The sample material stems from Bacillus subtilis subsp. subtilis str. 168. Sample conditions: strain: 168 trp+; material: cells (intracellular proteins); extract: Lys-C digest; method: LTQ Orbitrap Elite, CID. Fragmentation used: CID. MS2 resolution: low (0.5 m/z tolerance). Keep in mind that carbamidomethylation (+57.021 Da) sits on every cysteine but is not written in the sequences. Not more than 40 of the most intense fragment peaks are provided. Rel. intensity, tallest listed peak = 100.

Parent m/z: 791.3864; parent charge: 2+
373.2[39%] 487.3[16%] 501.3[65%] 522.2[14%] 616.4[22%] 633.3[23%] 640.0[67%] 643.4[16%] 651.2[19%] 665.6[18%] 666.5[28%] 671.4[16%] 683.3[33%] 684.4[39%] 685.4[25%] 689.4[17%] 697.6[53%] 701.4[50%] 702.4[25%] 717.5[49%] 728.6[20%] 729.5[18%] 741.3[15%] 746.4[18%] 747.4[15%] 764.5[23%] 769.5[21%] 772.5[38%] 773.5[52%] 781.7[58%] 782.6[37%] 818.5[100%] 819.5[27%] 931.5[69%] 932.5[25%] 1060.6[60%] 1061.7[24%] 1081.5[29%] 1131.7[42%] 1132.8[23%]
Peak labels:
y3	373.2
y4	501.3
b5	522.2
y5	616.4
b6-H2O	633.3
y11²⁺	640.0
b6	651.2
y12²⁺	697.6
y6	717.5
b7-H2O	746.4
b7	764.5
y7	818.5
y7 13C	819.5
y8	931.5
y8 13C	932.5
y9	1060.6
y9 13C	1061.7
b10	1081.5
y10	1131.7
y10 13C	1132.8
Sequences that fit: {"TSDFAEITTDKPEK": "99%"}
Modified residues: none | Formula: C68H108N16O27 | Calculated mass: 1580.7570 Da | Backbone bonds with an ion: 10 of 13 | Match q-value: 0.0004 | Taxon: Bacillus subtilis | Termini: one end was not made by the enzyme | Order taken from the database: T1-S2, P12-K14